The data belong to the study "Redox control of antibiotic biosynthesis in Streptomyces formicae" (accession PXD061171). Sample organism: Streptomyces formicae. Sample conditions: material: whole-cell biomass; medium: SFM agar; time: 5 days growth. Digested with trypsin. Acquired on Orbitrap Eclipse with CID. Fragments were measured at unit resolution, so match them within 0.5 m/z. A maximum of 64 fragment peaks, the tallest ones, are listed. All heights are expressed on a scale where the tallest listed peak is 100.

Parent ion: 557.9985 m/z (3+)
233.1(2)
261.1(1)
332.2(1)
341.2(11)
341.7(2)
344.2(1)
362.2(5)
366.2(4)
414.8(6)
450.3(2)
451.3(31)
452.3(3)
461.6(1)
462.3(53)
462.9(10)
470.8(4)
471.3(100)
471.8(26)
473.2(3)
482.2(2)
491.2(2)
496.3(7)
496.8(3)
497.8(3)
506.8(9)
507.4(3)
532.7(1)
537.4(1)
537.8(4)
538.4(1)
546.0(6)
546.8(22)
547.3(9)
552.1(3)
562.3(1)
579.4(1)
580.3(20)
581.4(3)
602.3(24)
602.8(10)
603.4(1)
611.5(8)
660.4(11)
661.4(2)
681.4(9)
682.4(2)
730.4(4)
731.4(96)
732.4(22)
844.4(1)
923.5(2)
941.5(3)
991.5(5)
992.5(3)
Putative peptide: [TMTpro]-ELLAPYTEK[TMTpro] [very strong]
Calculated monoisotopic mass: 1670.9740 Da; Precursor error: -0.2 ppm; Share of listed intensity explained: 82%; Bond coverage: 7 of 8; From protein: Aminopeptidase N (KY5_2782, A0A291Q7N3); Order not shown by the fragments: E1-L2
Ion assignments:
mz,ion
451.3,y1
580.3,y2
681.4,y3
341.2,y3++
941.5,y5
471.3,y5++
506.8,y6++
547.3,b2
660.4,b3
731.4,b4
366.2,b4++
414.8,b5++
991.5,b6
496.3,b6++
546.8,b7++
611.5,b8++
462.3,y5-H2O++
537.8,b7-H2O++
602.3,b8-H2O++
552.1,prec-H2O+++
452.3,y1 13C
581.4,y2 13C
661.4,b3 13C
682.4,y3 13C
732.4,b4 13C
992.5,b6 13C